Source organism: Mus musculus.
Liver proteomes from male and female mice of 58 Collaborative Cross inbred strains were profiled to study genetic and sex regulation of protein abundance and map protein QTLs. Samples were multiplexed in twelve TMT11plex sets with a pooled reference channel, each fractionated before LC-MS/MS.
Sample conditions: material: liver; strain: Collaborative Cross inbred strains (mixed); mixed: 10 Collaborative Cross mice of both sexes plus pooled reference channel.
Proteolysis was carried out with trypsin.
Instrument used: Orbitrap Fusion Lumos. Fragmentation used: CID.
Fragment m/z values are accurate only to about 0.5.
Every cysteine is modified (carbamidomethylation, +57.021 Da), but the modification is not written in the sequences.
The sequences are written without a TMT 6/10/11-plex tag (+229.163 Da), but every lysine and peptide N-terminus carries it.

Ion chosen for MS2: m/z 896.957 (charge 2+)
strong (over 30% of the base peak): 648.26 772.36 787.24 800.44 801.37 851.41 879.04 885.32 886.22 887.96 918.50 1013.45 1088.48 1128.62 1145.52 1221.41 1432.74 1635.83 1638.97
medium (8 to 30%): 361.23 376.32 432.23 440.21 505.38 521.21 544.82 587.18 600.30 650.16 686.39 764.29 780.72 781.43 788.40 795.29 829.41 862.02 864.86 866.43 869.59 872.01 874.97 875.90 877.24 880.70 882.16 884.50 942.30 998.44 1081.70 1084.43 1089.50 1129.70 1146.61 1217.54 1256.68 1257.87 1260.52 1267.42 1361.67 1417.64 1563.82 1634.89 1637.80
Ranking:
  MATDFFSCVEK, probability 0.99
Calculated monoisotopic mass: 1791.8941 Da
Explained intensity: 33%
Backbone bonds with an ion: 9 of 10
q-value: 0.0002
Species: Mus musculus
Measured neutral mass: 1791.899 Da
Order not fixed by the main ion series: C8-V9
Peak labels:
ion	m/z
y1+	376.32
y2+	505.38
y4+	764.29
y5+	851.41
y6+	998.44
y7+	1145.52
y8+	1260.52
y9+	1361.67
y10+	1432.74
b1+	361.23
b2+	432.23
b4+	648.26
b5+	795.29
b6+	942.30
b10+	1417.64
precursor-H2O++	887.96
y7+ isotope	1146.61